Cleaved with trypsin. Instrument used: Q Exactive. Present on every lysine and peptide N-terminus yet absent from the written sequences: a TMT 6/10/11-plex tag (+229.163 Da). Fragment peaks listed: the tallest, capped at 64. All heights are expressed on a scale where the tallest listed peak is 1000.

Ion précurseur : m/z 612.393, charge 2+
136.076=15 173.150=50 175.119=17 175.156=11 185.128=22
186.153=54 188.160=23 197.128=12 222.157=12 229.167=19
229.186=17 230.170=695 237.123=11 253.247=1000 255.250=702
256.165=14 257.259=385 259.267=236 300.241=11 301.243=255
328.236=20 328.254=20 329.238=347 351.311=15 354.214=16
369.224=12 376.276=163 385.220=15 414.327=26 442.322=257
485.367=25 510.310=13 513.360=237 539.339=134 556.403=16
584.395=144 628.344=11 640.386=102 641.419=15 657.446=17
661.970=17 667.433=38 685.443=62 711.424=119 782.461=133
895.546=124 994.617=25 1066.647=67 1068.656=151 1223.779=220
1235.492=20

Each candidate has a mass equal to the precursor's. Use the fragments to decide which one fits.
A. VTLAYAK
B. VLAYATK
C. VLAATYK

Answer: C
The number of matched b and y ions is 3 for A, 7 for B and 11 for C.

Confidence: very strong, 99%
Assigned peaks:
ion	m/z
imm Y	136.076
whole tag	230.170
LAA internal	256.165
a1	301.243
b1	329.238
y1	376.276
a2	414.327
b2	442.322
a3	485.367
b3	513.360
y2	539.339
a4	556.403
b4	584.395
y3	640.386
a5	657.446
b5-H2O	667.433
b5	685.443
y4	711.424
y5	782.461
y6	895.546
prec	1223.779